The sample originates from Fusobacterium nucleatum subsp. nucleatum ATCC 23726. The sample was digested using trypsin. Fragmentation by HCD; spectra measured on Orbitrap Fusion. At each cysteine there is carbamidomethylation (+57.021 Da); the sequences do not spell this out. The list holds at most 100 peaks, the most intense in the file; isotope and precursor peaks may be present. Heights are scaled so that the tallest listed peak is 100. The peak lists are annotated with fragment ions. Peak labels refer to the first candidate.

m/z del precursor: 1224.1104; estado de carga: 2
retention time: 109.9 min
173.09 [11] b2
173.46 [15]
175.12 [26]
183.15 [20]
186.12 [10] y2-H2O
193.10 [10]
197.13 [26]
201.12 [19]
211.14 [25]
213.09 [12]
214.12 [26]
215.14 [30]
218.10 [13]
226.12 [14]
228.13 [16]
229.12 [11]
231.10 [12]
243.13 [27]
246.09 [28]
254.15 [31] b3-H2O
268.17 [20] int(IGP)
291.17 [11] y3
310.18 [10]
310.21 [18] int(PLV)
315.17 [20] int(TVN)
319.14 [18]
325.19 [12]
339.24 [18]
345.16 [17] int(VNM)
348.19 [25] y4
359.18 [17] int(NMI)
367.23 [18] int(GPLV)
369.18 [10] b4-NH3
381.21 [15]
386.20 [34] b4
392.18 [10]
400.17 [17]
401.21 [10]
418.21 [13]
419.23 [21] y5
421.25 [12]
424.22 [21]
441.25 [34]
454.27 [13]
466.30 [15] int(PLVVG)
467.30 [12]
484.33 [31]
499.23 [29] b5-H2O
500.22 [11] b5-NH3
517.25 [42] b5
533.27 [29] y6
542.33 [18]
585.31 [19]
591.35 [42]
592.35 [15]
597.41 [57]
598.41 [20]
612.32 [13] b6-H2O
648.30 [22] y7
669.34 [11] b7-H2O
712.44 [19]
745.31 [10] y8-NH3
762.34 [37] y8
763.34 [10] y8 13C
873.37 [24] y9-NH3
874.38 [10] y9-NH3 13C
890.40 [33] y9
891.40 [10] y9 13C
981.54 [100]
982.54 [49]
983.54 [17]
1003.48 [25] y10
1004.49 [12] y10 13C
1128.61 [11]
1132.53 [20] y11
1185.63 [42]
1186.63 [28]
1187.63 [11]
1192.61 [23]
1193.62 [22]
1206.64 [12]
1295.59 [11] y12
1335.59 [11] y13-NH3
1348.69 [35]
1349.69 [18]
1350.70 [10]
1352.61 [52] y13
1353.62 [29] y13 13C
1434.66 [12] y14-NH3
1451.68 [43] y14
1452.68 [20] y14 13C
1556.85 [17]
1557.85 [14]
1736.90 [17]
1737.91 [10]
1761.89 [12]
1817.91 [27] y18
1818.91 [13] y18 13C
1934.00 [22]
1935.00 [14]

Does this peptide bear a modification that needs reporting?
The answer is no.

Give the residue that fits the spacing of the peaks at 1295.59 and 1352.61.
Between the peaks lies a gap of 57.02, matching glycine (G), for which the residue mass is 57.02.

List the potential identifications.
1. ATVNMIGPLVVGYEIQNDNAGSGK	0.90

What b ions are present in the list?
b2, b4 and b5.